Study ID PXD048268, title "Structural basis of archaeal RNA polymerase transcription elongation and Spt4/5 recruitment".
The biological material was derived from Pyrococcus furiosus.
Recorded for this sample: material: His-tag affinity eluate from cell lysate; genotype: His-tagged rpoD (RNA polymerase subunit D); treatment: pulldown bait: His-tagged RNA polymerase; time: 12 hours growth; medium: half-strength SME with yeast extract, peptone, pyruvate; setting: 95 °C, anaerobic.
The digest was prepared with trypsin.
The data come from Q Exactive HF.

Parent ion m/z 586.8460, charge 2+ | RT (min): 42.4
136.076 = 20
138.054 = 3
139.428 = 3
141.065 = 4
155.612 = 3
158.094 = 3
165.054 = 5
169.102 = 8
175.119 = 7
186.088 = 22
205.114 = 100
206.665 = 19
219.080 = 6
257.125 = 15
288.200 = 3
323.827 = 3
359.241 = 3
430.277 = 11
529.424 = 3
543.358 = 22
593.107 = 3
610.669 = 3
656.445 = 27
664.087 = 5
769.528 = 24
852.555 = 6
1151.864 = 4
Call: ANAM[+15.9949]LLIAALR (very high, 99%)
Mods: oxidation on M4; Formula: C51H93N15O14S; Theoretical neutral mass: 1171.6747 Da; Intensity explained: 42%; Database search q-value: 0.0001; From protein: Uridylate kinase (pyrH, Q8U122); Location: 75-85; Protein's organism: Pyrococcus furiosus; Precursor neutral mass: 1171.677 Da; Order taken from the database: A1-N2
Fragment assignments:
y6 656.445
y7 769.528
y5 543.358
b2 186.088
b3 257.125
y4 430.277
y1 175.119
internal AM[+15.9949] 219.080
y3 359.241
a2 158.094
y2 288.200